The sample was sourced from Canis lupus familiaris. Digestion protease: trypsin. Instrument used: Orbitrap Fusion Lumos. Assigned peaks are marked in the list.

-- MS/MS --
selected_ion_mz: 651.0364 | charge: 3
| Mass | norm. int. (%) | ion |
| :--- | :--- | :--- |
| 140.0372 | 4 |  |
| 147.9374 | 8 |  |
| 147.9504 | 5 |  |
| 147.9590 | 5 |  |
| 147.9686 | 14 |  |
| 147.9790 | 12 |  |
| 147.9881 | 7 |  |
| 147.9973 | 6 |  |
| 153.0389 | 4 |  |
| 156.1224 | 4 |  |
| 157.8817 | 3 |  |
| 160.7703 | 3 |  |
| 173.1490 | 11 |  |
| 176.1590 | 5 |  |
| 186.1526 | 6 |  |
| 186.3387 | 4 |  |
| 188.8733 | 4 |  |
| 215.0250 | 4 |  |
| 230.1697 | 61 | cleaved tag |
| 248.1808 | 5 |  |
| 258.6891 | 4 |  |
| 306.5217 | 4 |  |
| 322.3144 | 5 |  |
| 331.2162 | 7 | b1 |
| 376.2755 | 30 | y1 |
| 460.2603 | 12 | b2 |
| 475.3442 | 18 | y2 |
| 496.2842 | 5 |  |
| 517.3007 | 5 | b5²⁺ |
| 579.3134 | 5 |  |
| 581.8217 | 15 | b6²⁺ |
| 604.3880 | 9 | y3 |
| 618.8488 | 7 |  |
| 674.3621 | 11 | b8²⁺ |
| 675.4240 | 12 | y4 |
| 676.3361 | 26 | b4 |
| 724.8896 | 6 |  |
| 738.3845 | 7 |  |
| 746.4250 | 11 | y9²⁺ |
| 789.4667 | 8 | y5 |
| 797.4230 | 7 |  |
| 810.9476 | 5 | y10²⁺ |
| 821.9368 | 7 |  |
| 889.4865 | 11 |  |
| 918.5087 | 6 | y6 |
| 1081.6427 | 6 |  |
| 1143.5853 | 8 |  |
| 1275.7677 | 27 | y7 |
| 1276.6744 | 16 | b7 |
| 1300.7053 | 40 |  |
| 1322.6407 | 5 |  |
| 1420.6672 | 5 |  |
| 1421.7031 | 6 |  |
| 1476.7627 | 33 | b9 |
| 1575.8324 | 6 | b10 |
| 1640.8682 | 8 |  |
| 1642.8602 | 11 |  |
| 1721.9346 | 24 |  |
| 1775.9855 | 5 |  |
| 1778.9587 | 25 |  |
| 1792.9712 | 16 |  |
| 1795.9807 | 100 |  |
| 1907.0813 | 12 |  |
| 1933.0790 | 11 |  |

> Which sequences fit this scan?
[TMT6plex]-TETDK[TMT6plex]ENAEVK[TMT6plex]
Reliability: firm

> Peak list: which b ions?
b1, b2, b4, b5, b6, b7, b8, b9 and b10.